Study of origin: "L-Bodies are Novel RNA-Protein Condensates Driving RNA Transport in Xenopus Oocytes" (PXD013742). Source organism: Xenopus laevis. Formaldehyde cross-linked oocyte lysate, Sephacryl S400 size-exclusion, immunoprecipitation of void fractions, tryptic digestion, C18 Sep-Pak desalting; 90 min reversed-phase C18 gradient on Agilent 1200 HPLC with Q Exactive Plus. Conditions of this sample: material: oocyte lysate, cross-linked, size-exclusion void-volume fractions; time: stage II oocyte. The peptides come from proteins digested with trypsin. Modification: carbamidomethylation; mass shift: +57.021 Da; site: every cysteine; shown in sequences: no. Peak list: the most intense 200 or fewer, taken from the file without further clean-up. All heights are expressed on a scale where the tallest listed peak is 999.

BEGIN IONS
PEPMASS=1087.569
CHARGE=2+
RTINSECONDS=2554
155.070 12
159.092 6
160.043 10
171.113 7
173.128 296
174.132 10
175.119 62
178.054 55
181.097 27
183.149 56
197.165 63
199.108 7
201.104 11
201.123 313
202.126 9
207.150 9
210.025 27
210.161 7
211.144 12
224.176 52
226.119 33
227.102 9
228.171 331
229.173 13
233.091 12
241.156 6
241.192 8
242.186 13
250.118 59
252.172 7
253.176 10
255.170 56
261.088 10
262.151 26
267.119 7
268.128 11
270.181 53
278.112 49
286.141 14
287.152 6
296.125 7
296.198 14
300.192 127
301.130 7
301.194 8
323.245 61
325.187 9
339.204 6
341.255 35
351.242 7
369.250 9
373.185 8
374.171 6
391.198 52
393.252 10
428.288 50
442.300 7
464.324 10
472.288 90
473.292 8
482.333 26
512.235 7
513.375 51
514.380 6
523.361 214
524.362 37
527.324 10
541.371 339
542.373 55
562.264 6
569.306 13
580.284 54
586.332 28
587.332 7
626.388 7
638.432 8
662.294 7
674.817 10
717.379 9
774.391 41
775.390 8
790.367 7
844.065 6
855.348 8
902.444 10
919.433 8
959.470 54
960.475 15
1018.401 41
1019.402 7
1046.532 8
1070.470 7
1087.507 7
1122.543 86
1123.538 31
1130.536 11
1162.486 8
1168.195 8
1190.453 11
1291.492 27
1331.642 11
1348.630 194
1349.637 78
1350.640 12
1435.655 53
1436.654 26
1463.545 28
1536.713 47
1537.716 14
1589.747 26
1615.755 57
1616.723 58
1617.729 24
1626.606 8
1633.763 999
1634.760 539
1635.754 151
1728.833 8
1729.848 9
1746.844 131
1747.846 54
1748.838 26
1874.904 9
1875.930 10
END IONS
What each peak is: 171.113 [int(PT-CO)] | 173.128 [a2] | 174.132 [a2 M+1] | 175.119 [y1] | 181.097 [int(PT-H2O)] | 183.149 [int(LP-CO)] | 199.108 [int(PT)] | 201.123 [b2] | 202.126 [b2 M+1] | 211.144 [int(LP)] | 227.102 [int(PE)] | 228.171 [int(VK)] | 229.173 [int(VK) M+1] | 242.186 [int(KL)] | 262.151 [y2] | 268.128 [int(PTS-H2O)] | 286.141 [int(PTS)] | 300.192 [b3] | 301.194 [b3 M+1] | 325.187 [int(NPI)] | 341.255 [int(IVK)] | 428.288 [b4] | 472.288 [y4] | 473.292 [y4 M+1] | 512.235 [int(PTSPE)] | 513.375 [a5] | 514.380 [a5 M+1] | 523.361 [b5-H2O] | 524.362 [b5-H2O M+1] | 541.371 [b5] | 542.373 [b5 M+1] | 569.306 [y5-NH3] | 586.332 [y5] | 587.332 [y5 M+1] | 638.432 [b6] | 674.817 [y12^2] | 717.379 [y6] | 774.391 [y7] | 775.390 [y7 M+1] | 902.444 [y8] | 959.470 [y9] | 960.475 [y9 M+1] | 1122.543 [y10] | 1123.538 [y10 M+1] | 1348.630 [y12] | 1349.637 [y12 M+1] | 1350.640 [y12 M+2] | 1435.655 [y13] | 1436.654 [y13 M+1] | 1536.713 [y14] | 1537.716 [y14 M+1] | 1615.755 [y15-H2O] | 1616.723 [y15-NH3] | 1617.729 [y15-NH3 M+1] | 1633.763 [y15] | 1634.760 [y15 M+1] | 1635.754 [y15 M+2] | 1728.833 [y16-H2O] | 1729.848 [y16-H2O M+1] | 1746.844 [y16] | 1747.846 [y16 M+1] | 1748.838 [y16 M+2]
Peptide matches:
1) SIVKLPTSPEYGQGMNPISR 0.99
Modifications: none
Chemical formula: C95H156N26O30S
Calculated monoisotopic mass: 2173.1201 Da
Cleavages seen: 16 of 19
Neutral mass: 2173.123 Da